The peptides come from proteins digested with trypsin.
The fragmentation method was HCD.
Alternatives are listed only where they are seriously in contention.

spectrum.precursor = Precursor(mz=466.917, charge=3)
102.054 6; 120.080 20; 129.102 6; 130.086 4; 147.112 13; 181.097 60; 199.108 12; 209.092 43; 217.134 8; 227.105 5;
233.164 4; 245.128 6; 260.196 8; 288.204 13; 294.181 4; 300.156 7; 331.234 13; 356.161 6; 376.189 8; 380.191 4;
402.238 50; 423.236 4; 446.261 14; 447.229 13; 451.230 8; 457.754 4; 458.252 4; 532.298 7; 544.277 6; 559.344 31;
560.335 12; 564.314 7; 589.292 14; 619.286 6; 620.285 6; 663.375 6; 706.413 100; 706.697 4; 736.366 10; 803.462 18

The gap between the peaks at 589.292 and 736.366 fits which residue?
The gap comes to 147.074. The residue that fits is phenylalanine (F), residue mass 147.068.

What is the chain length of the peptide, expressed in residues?
12 residues in total.

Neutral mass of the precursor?
1397.729 Da [(m/z − 1.00728) × 3].

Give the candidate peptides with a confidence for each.
EHLAIVFGEDIR
Estimated probability: 98%

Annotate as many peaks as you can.
a_1 102.054, imm. F 120.080, y_2 288.204, b_3 380.191, a_4 423.236, b_4 451.230, b_5 564.314, y_5 589.292, b_6 663.375, y_6 736.366

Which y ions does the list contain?
y2, y5 and y6.

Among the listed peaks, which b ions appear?
b3, b4, b5 and b6.

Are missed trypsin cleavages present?
None present.

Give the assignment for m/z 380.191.
It is b_3 at m/z 380.191: the first 3 residues (EHL), charge 1+.